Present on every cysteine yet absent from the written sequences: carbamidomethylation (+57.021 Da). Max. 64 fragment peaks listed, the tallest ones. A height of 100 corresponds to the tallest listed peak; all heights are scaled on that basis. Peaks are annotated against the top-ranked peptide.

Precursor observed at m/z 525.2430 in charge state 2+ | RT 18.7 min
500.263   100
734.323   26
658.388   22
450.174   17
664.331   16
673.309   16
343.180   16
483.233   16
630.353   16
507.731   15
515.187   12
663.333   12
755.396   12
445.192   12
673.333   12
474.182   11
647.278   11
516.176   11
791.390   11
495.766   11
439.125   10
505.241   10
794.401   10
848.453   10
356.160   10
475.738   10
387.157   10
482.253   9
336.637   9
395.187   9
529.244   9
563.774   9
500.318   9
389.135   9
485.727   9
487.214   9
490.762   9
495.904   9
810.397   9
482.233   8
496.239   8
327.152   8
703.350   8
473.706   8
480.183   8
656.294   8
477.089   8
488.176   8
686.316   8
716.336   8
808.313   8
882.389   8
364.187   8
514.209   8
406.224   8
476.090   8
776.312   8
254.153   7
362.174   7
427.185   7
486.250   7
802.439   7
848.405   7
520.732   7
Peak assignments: 500.263 y4; 663.333 y5; 791.390 y6; 387.157 b4; 647.278 b6; 482.253 y4-H2O; 483.233 y4-NH3
Top hit: GSNQYPPMR, probability 0.98
Theoretical neutral mass: 1048.4760 Da; Precursor mass error: -4.3 ppm; Cleavages seen: 4 of 8; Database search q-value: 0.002; From protein: Aspartate aminotransferase (CCNA_00775, A0A0H3C4K9); Residues: 53-61; Species: Caulobacter vibrioides; Neutral mass: 1048.471 Da; Termini: one end was not made by the enzyme

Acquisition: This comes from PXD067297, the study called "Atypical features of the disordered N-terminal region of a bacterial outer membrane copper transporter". Sample species: Caulobacter vibrioides NA1000. Digestion of the proteins employed trypsin. MS/MS acquired on timsTOF Pro.